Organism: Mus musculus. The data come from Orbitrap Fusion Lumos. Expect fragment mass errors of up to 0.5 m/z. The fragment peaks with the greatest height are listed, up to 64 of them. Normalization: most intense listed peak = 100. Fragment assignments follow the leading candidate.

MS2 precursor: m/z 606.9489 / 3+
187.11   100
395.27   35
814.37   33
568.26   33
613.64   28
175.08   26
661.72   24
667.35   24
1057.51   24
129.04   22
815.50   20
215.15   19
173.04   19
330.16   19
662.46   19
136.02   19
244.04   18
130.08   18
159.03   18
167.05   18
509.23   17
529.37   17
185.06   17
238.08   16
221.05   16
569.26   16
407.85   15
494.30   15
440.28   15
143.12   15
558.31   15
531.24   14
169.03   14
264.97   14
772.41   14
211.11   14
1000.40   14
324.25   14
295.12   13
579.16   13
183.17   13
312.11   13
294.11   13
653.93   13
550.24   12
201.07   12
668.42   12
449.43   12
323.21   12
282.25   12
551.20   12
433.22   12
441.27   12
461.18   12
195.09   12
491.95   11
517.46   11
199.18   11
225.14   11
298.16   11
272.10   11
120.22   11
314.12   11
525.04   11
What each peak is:
| m/z | ion |
|---|---|
| 175.08 | y(1) |
| 312.11 | y(2) |
| 440.28 | y(3) |
| 568.26 | y(4) |
| 667.35 | y(5) |
| 814.37 | y(6) |
| 407.85 | y(6)++ |
| 1000.40 | y(7) |
| 1057.51 | y(8) |
| 529.37 | y(8)++ |
| 613.64 | y(10)++ |
| 215.15 | b(2) |
| 330.16 | b(3) |
| 294.11 | y(2)-H2O |
| 295.12 | y(2)-NH3 |
| 550.24 | y(4)-H2O |
| 494.30 | b(9)-H2O++ |
| 187.11 | a(2) |
| 159.03 | immonium W |
| 569.26 | y(4) 13C |
| 668.42 | y(5) 13C |
| 815.50 | y(6) 13C |
Possible identities:
  TLDPS[Phospho]PAGWFVQQHR	very strong
Modified residues: phosphorylation on S5
Theoretical neutral mass: 1817.8250 Da
Matched intensity: 45%
From protein: Serine/threonine-protein kinase 11-interacting protein (Stk11ip, Q3TAA7)
Residues: 401-415
Observed mass: 1817.825 Da
Order not shown by the fragments: T1-L2, P4-S5, P6-A7